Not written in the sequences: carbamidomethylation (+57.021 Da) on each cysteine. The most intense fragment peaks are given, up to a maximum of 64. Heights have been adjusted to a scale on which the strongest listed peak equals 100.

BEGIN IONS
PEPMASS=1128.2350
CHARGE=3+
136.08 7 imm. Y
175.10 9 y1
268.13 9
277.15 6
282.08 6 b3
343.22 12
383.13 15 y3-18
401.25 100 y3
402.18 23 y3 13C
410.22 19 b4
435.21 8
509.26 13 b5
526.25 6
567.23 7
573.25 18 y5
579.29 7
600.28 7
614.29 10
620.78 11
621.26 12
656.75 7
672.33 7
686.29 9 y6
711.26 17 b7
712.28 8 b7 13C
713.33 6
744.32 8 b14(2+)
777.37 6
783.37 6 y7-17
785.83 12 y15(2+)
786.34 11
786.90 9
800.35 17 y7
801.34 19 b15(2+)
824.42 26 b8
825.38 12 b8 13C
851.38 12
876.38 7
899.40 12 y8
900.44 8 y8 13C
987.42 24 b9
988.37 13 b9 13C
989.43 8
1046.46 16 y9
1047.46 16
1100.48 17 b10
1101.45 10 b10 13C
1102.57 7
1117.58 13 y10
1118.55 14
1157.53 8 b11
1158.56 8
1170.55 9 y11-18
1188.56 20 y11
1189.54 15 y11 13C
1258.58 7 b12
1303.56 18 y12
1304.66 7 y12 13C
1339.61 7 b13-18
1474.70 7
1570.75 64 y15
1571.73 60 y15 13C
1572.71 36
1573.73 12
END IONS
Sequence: GSHQVSDIYLGTVENVIPGIDAAFVNIGDPER - 99%
Mods: none | Calculated mass: 3381.6841 Da | Cleavages seen: 22 of 31

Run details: The sample comes from Trichodesmium erythraeum IMS101. Recorded for this sample: strain: IMS101. Digest: trypsin. The experiment used Orbitrap Fusion as its mass spectrometer. Fragment tolerance: 0.5 m/z.